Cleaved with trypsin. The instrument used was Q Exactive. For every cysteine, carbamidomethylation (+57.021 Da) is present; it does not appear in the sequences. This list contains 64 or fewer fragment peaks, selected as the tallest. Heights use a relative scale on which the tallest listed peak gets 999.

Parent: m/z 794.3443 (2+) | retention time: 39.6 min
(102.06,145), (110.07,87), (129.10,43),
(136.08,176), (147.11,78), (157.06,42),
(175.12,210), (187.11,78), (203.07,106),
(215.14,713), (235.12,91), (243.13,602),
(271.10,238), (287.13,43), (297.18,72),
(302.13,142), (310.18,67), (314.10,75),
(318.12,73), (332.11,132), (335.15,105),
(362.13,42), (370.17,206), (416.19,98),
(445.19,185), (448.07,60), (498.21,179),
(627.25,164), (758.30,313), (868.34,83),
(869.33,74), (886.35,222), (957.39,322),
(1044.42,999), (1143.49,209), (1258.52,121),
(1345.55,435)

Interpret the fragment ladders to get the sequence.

The precursor is at m/z 794.3443, its charge is 2+, and its neutral mass is 1586.674 Da.

y ions, from the C-terminus, starting at water plus a proton (19.018):
y1 175.12: +156.10 = R
y2 335.15: +160.03 = C(+57.02)
y3 498.21: +163.06 = Y
y4 627.25: +129.04 = E
y5 758.30: +131.05 = M
y6 886.35: +128.05 = Q
y7 957.39: +71.04 = A
y8 1044.42: +87.03 = S
y9 1143.49: +99.07 = V
y10 1258.52: +115.03 = D
y11 1345.55: +87.03 = S
Whole peptide (MH+) minus the last y ion: 242.13 = a mass that would fit E + L/I, or K + N

b ladder from the N-terminus, baseline proton = 1.007:
b2 243.13: +242.12 = a mass that would fit E + L/I, or K + N
b4 445.19: +202.06 = a mass that would fit A + M, or D + S

Partial sequence: [gap 242.12]SDVSAQMEYCR.

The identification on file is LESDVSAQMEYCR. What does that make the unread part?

LE weighs 242.127, for the gap of 242.12.
Total: 1586.670 Da calculated, 1586.674 Da from the precursor.

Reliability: 0.99
Matched peaks: 102.06 is imm(E), 136.08 is imm(Y), 175.12 is y1, 187.11 is internal VS, 203.07 is internal SD, 215.14 is a2, 243.13 is b2, 287.13 is internal SAQ, 302.13 is internal SDV, 314.10 is internal ESD-H2O, 318.12 is y2-NH3, 332.11 is internal ESD, 335.15 is y2, 445.19 is b4, 498.21 is y3, 627.25 is y4, 758.30 is y5, 868.34 is y6-H2O, 869.33 is y6-NH3, 886.35 is y6, 957.39 is y7, 1044.42 is y8, 1143.49 is y9, 1258.52 is y10, 1345.55 is y11